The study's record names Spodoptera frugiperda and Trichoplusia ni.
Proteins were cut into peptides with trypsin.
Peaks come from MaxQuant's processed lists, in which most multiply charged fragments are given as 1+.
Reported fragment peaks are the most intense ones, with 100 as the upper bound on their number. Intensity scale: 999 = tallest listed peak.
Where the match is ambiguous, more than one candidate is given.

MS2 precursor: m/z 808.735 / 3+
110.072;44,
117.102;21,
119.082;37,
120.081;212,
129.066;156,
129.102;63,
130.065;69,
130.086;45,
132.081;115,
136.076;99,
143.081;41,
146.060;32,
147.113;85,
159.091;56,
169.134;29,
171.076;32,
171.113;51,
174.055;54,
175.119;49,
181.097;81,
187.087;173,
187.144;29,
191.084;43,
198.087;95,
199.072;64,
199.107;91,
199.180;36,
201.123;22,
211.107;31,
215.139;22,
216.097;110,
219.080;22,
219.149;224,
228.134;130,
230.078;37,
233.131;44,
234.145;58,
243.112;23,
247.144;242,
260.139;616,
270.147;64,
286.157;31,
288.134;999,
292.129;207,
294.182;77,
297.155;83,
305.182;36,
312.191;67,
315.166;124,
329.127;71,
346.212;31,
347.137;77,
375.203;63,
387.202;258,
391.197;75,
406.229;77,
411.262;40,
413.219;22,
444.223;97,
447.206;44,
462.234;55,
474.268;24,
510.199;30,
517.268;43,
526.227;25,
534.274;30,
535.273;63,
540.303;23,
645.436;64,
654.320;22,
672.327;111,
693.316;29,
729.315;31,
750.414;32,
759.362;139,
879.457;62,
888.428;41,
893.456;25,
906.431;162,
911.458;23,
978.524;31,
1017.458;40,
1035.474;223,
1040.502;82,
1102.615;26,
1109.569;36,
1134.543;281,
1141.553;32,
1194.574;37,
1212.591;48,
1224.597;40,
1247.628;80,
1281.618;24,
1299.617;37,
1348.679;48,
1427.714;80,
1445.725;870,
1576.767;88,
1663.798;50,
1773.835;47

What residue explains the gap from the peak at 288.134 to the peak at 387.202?
gap=99.068; residue=valine (V); residue mass=99.068

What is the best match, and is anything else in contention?
TWVFVQSMPTIVEFSHETASK
Chance of being right: 99%

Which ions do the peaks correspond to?
147.11 is y1, 234.15 is y2, 305.18 is y3, 406.23 is y4, 535.27 is y5, 672.33 is y6, 759.36 is y7, 906.43 is y8, 1035.47 is y9, 1134.54 is y10, 1247.63 is y11, 1348.68 is y12, 1445.73 is y13, 1576.77 is y14, 1663.80 is y15, 288.13 is b2, 387.20 is b3, 534.27 is b4, 129.10 is y1-H2O, 130.09 is y1-NH3, 654.32 is y6-H2O, 888.43 is y8-H2O, 1017.46 is y9-H2O, 1427.71 is y13-H2O, 1773.84 is y16-H2O, 260.14 is a2, 1212.59 is prec^2, 171.11 is int PT-CO, 181.10 is int PT-H2O, 187.14 is int TI-CO, 191.08 is int SM-CO, 198.09 is int QS-H2O, 199.11 is int PT, 215.14 is int TI, 216.10 is int QS, 219.08 is int SM, 219.15 is int VF-CO, 228.13 is int VQ, 247.14 is int VF, 286.16 is int WV, 294.18 is int PTI-H2O, 297.16 is int VQS-H2O, 312.19 is int PTI, 315.17 is int VQS, 329.13 is int QSM-H2O, 346.21 is int VFV, 347.14 is int QSM, 375.20 is int FVQ, 411.26 is int PTIV, 462.23 is int FVQS, 474.27 is int VFVQ, 540.30 is int PTIVE, 110.07 is H immonium, 120.08 is F immonium, 159.09 is W immonium

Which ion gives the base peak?
What appears at m/z 288.134 is b2, namely the first 2 residues (TW), charge 1+.

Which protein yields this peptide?
Protein disulfide-isomerase (SFRICE_018487, A0A2H1VU96, Spodoptera frugiperda), residues 225 to 245; the same sequence is also encoded elsewhere (other genes: 1).

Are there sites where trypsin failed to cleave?
Zero.

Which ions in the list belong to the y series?
y1, y2, y3, y4, y5, y6, y7, y8, y9, y10, y11, y12, y13, y14 and y15.